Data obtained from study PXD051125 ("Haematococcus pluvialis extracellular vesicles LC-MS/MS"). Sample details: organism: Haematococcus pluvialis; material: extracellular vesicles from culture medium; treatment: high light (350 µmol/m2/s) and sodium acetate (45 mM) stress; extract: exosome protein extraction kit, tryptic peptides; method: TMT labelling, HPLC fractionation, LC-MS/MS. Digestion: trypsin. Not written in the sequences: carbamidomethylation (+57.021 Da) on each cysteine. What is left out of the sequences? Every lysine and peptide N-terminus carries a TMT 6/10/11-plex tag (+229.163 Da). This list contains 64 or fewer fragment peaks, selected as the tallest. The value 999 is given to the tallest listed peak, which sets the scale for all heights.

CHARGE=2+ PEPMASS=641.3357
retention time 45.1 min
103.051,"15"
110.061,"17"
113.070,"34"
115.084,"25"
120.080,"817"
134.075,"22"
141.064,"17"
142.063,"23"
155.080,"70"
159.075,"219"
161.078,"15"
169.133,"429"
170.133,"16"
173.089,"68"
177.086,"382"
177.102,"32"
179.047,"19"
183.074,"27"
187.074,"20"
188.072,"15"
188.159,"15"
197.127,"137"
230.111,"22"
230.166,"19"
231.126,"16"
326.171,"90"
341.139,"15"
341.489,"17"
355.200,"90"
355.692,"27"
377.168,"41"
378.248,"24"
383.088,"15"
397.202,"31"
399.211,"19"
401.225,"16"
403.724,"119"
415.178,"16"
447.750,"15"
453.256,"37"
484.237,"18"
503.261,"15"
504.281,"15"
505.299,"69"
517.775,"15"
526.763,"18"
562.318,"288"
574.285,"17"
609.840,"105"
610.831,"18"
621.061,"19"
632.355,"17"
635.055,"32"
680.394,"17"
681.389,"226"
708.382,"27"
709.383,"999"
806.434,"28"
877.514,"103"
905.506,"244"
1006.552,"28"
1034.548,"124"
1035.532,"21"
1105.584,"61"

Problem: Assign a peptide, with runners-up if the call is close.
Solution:
1. FQGFPVEASA (confident)

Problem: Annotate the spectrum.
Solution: b4 709.383, immonium F 120.080, internal PV-CO 169.133, y2 177.086, b3 562.318, b6 905.506, a4 681.389, y2-H2O 159.075, internal PV 197.127, b7 1034.548, a6 877.514, internal PVE 326.171, b2 505.299, b8 1105.584, y4 377.168, b5 806.434, a7 1006.552, y3-H2O 230.111, internal PVEAS 484.237

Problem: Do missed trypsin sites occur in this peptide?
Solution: Zero.

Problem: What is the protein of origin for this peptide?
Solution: Rhodanese domain-containing protein (HaLaN_19029, A0A699ZSG3, Haematococcus lacustris), residues 281 to 290; number of other genes with the same peptide: 1.

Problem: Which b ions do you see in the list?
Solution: b2, b3, b4, b5, b6, b7 and b8.